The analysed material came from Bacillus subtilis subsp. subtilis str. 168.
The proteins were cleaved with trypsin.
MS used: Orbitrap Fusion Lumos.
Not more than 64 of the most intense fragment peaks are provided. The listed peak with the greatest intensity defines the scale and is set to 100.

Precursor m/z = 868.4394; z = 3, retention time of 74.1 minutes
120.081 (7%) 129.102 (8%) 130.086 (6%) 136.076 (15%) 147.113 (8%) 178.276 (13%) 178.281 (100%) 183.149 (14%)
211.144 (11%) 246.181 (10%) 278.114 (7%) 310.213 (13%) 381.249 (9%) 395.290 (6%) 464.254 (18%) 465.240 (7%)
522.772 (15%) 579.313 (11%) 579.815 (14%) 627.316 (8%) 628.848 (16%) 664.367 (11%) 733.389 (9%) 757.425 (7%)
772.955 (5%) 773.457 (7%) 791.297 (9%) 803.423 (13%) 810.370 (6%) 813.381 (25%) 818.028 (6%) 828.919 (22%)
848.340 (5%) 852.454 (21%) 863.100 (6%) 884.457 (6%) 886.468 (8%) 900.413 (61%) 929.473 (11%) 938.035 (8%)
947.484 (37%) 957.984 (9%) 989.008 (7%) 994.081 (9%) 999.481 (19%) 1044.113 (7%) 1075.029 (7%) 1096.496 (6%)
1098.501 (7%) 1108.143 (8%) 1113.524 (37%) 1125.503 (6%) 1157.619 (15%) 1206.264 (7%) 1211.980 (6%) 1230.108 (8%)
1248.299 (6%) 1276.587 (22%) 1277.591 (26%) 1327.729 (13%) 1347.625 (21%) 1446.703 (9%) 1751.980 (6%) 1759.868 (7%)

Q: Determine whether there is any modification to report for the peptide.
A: The answer is no.

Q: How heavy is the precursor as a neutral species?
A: It is 2602.296 Da, since (m/z − 1.00728) × 3 gives that value.

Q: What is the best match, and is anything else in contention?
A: DVKNEFTLPLVAYNVSGEYSMVK [99%]

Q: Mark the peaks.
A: 120.081 (Imm-F) | 129.102 (y1-H2O) | 130.086 (y1-NH3) | 136.076 (Imm-Y) | 147.113 (y1) | 183.149 (internal LP-CO) | 211.144 (internal LP) | 246.181 (y2) | 278.114 (internal YN) | 310.213 (internal PLV) | 381.249 (internal PLVA) | 464.254 (y4) | 465.240 (b8-H2O++) | 522.772 (b9++) | 579.313 (b10++) | 579.815 (b10++ M+1) | 627.316 (y5) | 628.848 (b11++) | 664.367 (b12++) | 813.381 (y7) | 828.919 (y15++) | 852.454 (b15++) | 900.413 (y8) | 929.473 (b8-H2O) | 947.484 (b8) | 989.008 (b18++) | 999.481 (y9) | 1096.496 (y10-NH3) | 1113.524 (y10) | 1157.619 (b10) | 1276.587 (y11) | 1277.591 (y11 M+1) | 1327.729 (b12) | 1347.625 (y12) | 1446.703 (y13)